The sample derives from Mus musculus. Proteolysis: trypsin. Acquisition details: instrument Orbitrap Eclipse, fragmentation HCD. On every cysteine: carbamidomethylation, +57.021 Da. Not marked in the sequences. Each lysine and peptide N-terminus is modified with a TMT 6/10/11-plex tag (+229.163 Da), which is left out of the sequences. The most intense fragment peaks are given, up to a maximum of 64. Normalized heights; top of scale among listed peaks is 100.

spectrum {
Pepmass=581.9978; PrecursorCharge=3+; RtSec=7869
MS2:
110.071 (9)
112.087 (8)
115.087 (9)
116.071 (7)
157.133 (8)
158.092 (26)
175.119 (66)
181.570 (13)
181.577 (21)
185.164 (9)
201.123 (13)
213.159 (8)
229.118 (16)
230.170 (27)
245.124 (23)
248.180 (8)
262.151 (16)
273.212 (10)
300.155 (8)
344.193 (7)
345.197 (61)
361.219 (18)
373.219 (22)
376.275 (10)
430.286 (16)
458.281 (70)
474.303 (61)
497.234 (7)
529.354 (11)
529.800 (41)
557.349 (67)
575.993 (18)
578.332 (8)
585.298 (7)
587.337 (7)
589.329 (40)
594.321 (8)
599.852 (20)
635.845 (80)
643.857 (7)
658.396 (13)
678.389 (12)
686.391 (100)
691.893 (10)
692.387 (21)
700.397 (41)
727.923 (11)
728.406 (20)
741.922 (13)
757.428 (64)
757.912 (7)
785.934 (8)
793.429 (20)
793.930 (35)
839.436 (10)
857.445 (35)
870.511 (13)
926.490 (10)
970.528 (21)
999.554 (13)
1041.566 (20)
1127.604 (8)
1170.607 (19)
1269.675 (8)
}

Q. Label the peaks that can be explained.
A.
mz,ion
686.391,b4
635.845,b9++
458.281,b2
557.349,b3
175.119,y1
757.428,b5
345.197,b1
474.303,y4
529.800,y9++
700.397,y12++
589.329,y5
857.445,y7-NH3
230.170,whole tag
158.092,y1-NH3
245.124,y2-NH3
373.219,y6++
970.528,y8-NH3
692.387,b10++
1041.566,y9-NH3
728.406,y6-NH3
1170.607,y10-NH3
361.219,y3
575.993,prec-H2O+++
229.118,int. VE
262.151,y2
430.286,a2
741.922,b11++
999.554,b7
201.123,int. VE-CO
870.511,b6
658.396,a4
529.354,a3
185.164,int. LV-CO
300.155,int. VEA
112.087,imm R-NH3
578.332,b8++
1269.675,y11-NH3
594.321,y10++
213.159,int. LV
643.857,y11++
344.193,y3-NH3

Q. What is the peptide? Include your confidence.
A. DLVEALERDIVSR
Posterior probability: 99%

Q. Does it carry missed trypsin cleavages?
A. After R8; 1 in total.

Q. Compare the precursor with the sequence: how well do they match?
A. The m/z calculates to 581.9983, so the error is -0.8 ppm.